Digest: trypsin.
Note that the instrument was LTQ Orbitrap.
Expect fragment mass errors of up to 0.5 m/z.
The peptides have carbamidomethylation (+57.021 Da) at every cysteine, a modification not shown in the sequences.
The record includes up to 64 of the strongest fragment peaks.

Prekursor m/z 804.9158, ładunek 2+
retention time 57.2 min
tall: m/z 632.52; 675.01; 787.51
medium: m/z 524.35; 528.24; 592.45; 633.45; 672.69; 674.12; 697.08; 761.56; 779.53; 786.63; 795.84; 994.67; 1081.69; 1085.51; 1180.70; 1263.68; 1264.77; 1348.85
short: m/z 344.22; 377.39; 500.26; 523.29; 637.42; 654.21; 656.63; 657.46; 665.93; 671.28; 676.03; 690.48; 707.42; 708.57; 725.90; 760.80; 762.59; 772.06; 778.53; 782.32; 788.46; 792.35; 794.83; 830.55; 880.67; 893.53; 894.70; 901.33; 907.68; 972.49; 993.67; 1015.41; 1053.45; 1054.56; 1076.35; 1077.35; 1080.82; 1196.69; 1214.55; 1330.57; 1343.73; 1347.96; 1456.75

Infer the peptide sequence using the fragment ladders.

Precursor: m/z 804.9158; charge: 2+; neutral mass: 1607.817 Da.

y series | from C-terminus | start H2O + H+ (19.018):
y? 524.35: +505.33 = a gap of unknown composition
y? 637.42: +113.07 = L/I
y? 708.57: +71.15 = A
y? 779.53: +70.96 = A
y? 907.68: +128.15 = K/Q
y? 994.67: +86.99 = S
y? 1081.69: +87.02 = S
y? 1180.70: +99.01 = V
y? 1348.85: +168.15 = a gap that may be A + P (this step gives no order)
Spacing between the final y ion and MH+: 259.97 = a gap that may be E + M, or F + L/I, or L/I + M(+15.99), or P + Y (this step gives no order)

b ladder, starting at 1.007 for a proton, read from the N-terminus:
b? 528.24: +527.23 = a gap of unknown composition
b? 830.55: +302.31 = a gap of unknown composition
b? 901.33: +70.78 = A
b? 972.49: +71.16 = A
b? 1085.51: +113.02 = L/I
b? 1214.55: +129.04 = E
b? 1343.73: +129.18 = E
b? 1456.75: +113.02 = L/I
Last b -> MH+ - H2O (whole peptide): 134.06 = a gap of unknown composition

These steps get as far as [259.97][168.15]VSS(K/Q)AALEEL[134.06], leaving the gaps open. Any L could be I.

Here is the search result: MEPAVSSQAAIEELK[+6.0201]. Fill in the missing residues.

Gap 259.97 -> ME (260.083)
Gap 168.15 -> PA (168.090)
Gap 134.06 -> K[+6.0201] (134.115)
Whole peptide: calculated 1607.817 Da, measured 1607.817.

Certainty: firm
Assignments: y4+ at 524.35, b5+ at 528.24, y5+ at 637.42, y13++ at 675.01, y6+ at 708.57, y7-H2O+ at 761.56, y7+ at 779.53, parent-H2O++ at 795.84, b8+ at 830.55, b9+ at 901.33, y8+ at 907.68, b10+ at 972.49, y9+ at 994.67, y10+ at 1081.69, b11+ at 1085.51, y11+ at 1180.70, b12+ at 1214.55, b13+ at 1343.73, y13+ at 1348.85, b14+ at 1456.75